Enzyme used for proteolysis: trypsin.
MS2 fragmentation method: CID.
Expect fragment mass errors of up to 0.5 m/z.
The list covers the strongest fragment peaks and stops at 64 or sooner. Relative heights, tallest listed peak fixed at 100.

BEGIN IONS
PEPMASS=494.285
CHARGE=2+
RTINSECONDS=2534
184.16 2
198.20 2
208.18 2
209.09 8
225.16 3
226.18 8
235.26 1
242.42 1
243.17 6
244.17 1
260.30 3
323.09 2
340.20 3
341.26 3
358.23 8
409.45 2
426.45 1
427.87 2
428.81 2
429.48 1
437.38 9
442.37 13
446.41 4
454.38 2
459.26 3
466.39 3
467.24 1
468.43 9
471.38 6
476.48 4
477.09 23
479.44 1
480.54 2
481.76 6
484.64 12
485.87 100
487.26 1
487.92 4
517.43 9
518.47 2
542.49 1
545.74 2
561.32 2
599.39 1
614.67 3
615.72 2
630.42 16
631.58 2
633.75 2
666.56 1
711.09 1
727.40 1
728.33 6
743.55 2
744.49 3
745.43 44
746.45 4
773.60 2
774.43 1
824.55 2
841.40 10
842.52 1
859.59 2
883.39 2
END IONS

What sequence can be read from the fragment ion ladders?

The precursor ion at m/z 494.285 carries charge 2+, so its neutral mass is 986.555 Da.

y ions read from the C-terminal end; the starting point is water plus a proton (19.018):
y2 260.30: +241.28 = a gap, perhaps K/Q + L/I
y3 446.41: +186.11 = W
y4 517.43: +71.02 = A
y5 630.42: +112.99 = L/I
y6 745.43: +115.01 = D
Mass difference, last y ion to MH+: 242.13 = a gap, perhaps E + L/I, or K/Q + N

b fragments, read from the N-terminus, starting with one proton (1.007):
b(n) 358.23: +357.22 = an unassigned stretch
b(n) 471.38: +113.15 = L/I
b(n) 728.33: +256.95 = a gap, perhaps A + W, or E + K/Q, or R + T
b(n) 841.40: +113.07 = L/I
From the last b ion to the whole peptide (MH+, less water): 128.15 = K/Q

Reading, N- to C-terminus: {242.13}DLAWL(K/Q) (unresolved stretches are given as masses). Each L may be isoleucine.

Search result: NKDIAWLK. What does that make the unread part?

242.13: NK, 242.138 by calculation
Its calculated mass is 986.555 Da, and the precursor gives 986.555.

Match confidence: 99%
Peak identities:
745.43: y6
630.42: y5
841.40: b7
437.38: y7²⁺
517.43: y4
358.23: b3
226.18: b2-NH3
728.33: b6
471.38: b4
446.41: y3
746.45: y6+i
260.30: y2
340.20: b3-H2O
225.16: b2-H2O
631.58: y5+i
518.47: y4+i
842.52: b7+i